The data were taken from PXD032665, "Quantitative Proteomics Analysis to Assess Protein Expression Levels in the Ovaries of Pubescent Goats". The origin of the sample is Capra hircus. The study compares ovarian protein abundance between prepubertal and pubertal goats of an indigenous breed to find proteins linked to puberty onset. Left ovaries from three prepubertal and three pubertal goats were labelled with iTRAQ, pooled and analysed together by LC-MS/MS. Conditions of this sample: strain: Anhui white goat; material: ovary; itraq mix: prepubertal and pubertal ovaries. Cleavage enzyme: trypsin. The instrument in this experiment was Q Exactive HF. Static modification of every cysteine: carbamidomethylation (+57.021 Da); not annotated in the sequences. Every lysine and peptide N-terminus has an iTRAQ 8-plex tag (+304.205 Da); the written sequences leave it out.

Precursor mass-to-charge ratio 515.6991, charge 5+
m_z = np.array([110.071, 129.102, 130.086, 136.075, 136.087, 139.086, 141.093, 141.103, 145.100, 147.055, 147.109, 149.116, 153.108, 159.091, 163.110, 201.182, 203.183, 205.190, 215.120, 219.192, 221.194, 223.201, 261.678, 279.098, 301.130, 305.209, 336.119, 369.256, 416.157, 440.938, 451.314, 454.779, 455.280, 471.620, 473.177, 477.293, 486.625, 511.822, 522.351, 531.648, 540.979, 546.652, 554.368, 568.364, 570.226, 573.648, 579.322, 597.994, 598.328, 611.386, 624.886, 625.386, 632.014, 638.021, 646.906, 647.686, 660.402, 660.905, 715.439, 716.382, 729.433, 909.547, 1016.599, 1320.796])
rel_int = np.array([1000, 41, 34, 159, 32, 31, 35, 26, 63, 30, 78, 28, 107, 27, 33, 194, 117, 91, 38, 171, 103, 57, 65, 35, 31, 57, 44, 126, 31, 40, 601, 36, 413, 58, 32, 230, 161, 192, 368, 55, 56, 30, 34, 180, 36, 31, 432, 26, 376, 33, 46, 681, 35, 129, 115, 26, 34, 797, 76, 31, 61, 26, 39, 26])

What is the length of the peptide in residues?
The peptide is 15 residues long.

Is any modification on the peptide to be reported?
Negative.

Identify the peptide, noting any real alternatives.
KGDLLNAHYDGFLAK - 0.99

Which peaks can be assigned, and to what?
110.071 (imm. H); 660.905 (b7++); 625.386 (b6++); 451.314 (y1); 579.322 (b10+++); 455.280 (b3++); 598.328 (b11+++); 522.351 (y2); 511.822 (b4++); 568.364 (b5++); 486.625 (b8+++); 136.075 (imm. Y); 369.256 (b1++); 261.678 (y2++); 729.433 (b8++); 305.209 (intact tag); 540.979 (b9+++); 336.119 (int. YDG); 279.098 (int. YD); 473.177 (int. HYDG); 416.157 (int. HYD); 301.130 (int. HY); 1320.796 (b7); 909.547 (b3)

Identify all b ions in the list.
b1, b3, b4, b5, b6, b7, b8, b9, b10 and b11.

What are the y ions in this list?
y1 and y2.